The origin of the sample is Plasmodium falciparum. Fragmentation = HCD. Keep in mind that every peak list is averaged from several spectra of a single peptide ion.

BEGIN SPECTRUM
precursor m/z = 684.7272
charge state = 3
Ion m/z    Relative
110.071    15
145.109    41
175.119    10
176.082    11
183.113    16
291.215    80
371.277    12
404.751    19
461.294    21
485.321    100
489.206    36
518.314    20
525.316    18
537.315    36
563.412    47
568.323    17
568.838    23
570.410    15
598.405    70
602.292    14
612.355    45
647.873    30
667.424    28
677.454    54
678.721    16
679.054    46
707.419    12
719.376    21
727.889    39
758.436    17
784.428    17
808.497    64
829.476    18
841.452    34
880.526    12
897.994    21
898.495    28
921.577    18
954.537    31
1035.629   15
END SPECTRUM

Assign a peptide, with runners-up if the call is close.
(+144.10)-LLNLC(+57.02)ASTNLMNK(+144.10)K(+144.10)
Probability: 99%

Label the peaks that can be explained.
145.109 [intact tag]; 291.215 [y1]; 371.277 [b2]; 404.751 [y4++]; 461.294 [y5++]; 485.321 [b3]; 518.314 [y6++]; 563.412 [y2]; 568.838 [y7++]; 570.410 [a4]; 598.405 [b4]; 612.355 [y8++]; 647.873 [y9++]; 677.454 [y3]; 678.721 [prec-H2O+++]; 679.054 [prec-NH3+++]; 719.376 [y10-NH3++]; 727.889 [y10++]; 758.436 [b5]; 784.428 [y11++]; 808.497 [y4]; 829.476 [b6]; 841.452 [y12++]; 897.994 [y13++]; 898.495 [b7-H2O]; 921.577 [y5]; 1035.629 [y6]